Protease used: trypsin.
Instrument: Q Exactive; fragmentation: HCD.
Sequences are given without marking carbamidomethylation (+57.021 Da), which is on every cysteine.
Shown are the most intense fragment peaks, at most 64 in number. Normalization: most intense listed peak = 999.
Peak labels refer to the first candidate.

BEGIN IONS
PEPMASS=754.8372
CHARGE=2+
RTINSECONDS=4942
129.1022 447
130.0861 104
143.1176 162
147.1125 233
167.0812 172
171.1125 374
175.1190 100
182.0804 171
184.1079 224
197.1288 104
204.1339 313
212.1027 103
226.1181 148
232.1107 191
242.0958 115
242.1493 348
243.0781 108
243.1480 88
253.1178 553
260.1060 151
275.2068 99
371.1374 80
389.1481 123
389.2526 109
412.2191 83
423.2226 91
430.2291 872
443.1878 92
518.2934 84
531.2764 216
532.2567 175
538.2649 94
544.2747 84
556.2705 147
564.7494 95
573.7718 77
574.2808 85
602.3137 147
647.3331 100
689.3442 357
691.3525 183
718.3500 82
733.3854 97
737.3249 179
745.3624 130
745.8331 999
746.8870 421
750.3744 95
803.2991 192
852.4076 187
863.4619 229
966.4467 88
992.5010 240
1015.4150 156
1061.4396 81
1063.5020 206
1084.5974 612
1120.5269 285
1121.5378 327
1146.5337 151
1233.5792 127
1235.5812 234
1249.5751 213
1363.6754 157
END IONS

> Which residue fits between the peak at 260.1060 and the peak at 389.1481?
The separation is 129.0421, consistent with glutamate (E) at residue mass 129.0426.

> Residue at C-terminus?
K = lysine.

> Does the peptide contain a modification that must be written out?
The answer is no.

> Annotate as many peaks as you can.
129.1022: y1-H2O
130.0861: y1-NH3
147.1125: y1
184.1079: internal-PN-CO
204.1339: y2
212.1027: internal-PN
232.1107: a2
242.0958: b2-H2O
243.0781: b2-NH3
260.1060: b2
371.1374: b3-H2O
389.1481: b3
412.2191: y4-H2O
430.2291: y4
531.2764: y5
532.2567: y10(2+)
602.3137: y6
689.3442: y7
745.8331: precursor-H2O(2+)
803.2991: b7-NH3
852.4076: y8
966.4467: y9
1061.4396: b10-H2O
1063.5020: y10
1120.5269: y11
1121.5378: y11+i
1249.5751: y12

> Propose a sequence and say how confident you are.
QMEGPNYSATPEGK
Confidence in the match: confident

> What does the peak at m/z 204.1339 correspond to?
mz=204.1339; ion=y2; description=the last 2 residues (GK), charge 1+

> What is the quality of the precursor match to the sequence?
The calculated m/z comes out at 754.8379, for an error of -1.0 ppm.